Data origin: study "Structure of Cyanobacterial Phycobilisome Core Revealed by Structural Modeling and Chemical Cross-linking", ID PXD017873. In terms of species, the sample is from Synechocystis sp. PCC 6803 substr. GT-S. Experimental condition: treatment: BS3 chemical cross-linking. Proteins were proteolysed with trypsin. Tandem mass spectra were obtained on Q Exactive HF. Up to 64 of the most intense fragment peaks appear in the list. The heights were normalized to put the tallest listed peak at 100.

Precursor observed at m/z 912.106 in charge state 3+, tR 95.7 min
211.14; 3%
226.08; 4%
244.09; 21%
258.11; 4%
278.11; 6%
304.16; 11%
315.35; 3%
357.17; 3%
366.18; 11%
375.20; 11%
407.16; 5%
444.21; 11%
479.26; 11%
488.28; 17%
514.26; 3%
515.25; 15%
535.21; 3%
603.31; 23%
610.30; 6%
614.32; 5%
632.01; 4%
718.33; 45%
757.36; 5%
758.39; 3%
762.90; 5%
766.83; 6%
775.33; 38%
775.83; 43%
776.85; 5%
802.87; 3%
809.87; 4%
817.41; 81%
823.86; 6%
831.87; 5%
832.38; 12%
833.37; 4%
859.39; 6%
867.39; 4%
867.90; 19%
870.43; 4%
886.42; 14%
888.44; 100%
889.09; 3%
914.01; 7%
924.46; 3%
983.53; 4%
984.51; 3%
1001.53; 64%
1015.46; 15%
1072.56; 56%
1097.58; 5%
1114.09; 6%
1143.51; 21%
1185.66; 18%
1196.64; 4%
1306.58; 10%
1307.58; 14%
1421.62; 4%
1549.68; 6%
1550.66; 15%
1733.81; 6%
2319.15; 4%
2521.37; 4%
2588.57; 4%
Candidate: DLHLMFEEQYNELALAVDDIAER [confident]
Modifications: none
Elemental formula: C120H184N30O41S
Calculated monoisotopic mass: 2733.2956 Da
Cleavages seen: 18 of 22
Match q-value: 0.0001
Residues the ladder does not order: D1-H3, N11-E12, E22-R23
Ions assigned: {"internal-NE-H2O": 226.08, "internal-NE": 244.09, "internal-EQ": 258.11, "internal-YN": 278.11, "y2": 304.16, "b3": 366.18, "y3": 375.20, "internal-YNE": 407.16, "b4": 479.26, "y4": 488.28, "internal-EQYN": 535.21, "y5": 603.31, "b5": 610.30, "y6": 718.33, "b6": 757.36, "b12-NH3++": 766.83, "b12++": 775.33, "b12++ iso1": 775.83, "y7": 817.41, "b13++": 831.87, "b14++": 867.39, "y8-H2O": 870.43, "b7": 886.42, "y8": 888.44, "y9-H2O": 983.53, "y9-NH3": 984.51, "y9": 1001.53, "b8": 1015.46, "y10": 1072.56, "b9": 1143.51, "y11": 1185.66, "b10": 1306.58, "b10 iso1": 1307.58, "b12": 1549.68, "b14": 1733.81}